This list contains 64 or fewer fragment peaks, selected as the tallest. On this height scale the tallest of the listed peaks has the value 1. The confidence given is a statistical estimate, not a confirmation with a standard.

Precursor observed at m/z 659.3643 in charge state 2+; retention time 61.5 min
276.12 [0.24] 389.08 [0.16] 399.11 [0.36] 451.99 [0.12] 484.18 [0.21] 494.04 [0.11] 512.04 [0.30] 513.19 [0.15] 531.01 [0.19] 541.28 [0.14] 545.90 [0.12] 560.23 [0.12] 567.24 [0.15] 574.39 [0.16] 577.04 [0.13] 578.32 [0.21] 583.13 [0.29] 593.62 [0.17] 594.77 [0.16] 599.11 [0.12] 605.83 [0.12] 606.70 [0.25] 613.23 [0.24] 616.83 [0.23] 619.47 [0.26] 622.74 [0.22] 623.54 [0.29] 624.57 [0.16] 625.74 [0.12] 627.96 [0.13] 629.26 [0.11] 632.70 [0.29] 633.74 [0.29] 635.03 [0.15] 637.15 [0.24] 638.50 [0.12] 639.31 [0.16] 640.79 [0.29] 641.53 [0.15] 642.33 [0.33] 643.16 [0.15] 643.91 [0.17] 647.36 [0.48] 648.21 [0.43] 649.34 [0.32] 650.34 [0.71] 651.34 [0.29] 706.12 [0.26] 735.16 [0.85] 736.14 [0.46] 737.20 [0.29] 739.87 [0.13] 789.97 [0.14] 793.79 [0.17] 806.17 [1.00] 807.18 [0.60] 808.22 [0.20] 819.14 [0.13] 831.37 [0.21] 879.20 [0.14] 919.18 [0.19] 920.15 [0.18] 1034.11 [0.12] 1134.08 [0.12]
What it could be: {"LGLDIASC[Carbamidomethyl]VITR": "99%"}
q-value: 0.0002; Order not shown by the fragments: L1-G2, L3-D4, S7-V9, T11-R12
Identified fragments: y_7 806.17, y_6 735.16, precursor-H2O²⁺ 650.34, y_7 iso1 807.18, y_6 iso1 736.14, b_4 399.11, b_5 512.04, b_6 583.13, y_2 276.12, a_5 484.18, y_8 919.18, y_3 389.08, y_10²⁺ 574.39, b_5-H2O 494.04

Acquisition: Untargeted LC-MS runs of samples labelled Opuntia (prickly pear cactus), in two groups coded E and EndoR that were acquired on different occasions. The protease used was trypsin. Acquired with CID fragmentation. Low-resolution MS/MS; allow 0.5 m/z on fragment masses.